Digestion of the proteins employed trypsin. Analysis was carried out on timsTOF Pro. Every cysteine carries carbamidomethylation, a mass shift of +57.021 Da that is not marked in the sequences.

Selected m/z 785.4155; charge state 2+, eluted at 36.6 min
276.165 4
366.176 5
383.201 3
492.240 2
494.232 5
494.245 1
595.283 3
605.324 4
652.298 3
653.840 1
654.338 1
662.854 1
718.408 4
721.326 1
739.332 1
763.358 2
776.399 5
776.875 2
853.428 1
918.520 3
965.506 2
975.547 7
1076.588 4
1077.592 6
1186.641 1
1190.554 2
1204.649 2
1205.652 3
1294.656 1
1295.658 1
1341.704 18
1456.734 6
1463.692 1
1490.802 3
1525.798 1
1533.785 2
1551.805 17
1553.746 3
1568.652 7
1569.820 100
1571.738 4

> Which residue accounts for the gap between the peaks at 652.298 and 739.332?
That is a gap of 87.034, so it matches serine (S) (residue mass 87.032).

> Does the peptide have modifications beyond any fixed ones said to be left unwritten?
No, none.

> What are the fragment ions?
precursor 1569.820; y12 1341.704; y9 975.547; y13 1456.734; b3 366.176; b4 494.232; precursor-H2O++ 776.399; y2 276.165; y10 1076.588; y5 605.324; y6 718.408; y11 M+1 1205.652; y8 918.520; b5 595.283; b6 652.298; y11 1204.649; y4 492.240; b9 965.506; b7 739.332; y11-H2O 1186.641; b12 M+1 1295.658; b7-H2O 721.326; b12 1294.656

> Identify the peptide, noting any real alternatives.
LDHQTGSLIITDTR
ID confidence: 0.99
Alternative assignments: none close

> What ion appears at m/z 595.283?
That's b5 at m/z 595.283, in other words the first 5 residues (LDHQT), charge 1+.

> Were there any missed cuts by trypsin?
Zero.